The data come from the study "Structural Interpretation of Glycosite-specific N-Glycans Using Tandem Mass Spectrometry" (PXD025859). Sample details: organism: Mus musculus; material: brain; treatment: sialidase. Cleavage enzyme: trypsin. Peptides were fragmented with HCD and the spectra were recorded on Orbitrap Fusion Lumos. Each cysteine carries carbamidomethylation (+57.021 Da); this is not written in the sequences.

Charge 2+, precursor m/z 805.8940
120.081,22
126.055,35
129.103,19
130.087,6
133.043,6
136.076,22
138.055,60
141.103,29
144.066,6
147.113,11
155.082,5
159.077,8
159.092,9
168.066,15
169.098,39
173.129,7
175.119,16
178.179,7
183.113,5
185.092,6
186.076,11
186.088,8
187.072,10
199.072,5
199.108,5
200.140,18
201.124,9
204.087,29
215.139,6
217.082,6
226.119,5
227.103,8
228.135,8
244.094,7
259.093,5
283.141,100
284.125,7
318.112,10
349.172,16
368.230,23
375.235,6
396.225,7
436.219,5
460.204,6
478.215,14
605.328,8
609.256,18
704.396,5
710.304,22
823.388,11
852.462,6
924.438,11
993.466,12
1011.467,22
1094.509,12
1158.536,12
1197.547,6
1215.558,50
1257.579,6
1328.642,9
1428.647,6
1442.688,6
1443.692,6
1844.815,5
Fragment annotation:
- y1 +K, 147.11
- y3 +SD, 349.17
- y4 +E, 478.22
- y5 +M, 609.26
- y6 +T, 710.30
- y7 +L, 823.39
- y8 +T, 924.44
- y9 +S, 1011.47
- y10 +F, 1158.54
- y11 +G, 1215.56
- y12 +I, 1328.64
- y13 +N, 1442.69
- b2 +PA, 169.10
- b3 +N, 283.14
- b4 +I, 396.23
- y1-H2O, 129.10
- y1-NH3, 130.09
- y4-H2O, 460.20
- y9-H2O, 993.47
- y11-H2O, 1197.55
- b5-NH3, 436.22
- a2, 141.10
- a4, 368.23
- int AN, 186.09
- int ES-H2O, 199.07
- int NI-CO, 200.14
- int TL, 215.14
- int ES, 217.08
- int NI, 228.14
- Imm-F, 120.08
- y13 isotope, 1443.69
Candidate: PANIGFSTLTMESDK
ID confidence: very strong
Formula: C69H111N17O25S | Bonds covered: 12 of 14 | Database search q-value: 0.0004 | Order not fixed by the main ion series: P1-A2, S13-D14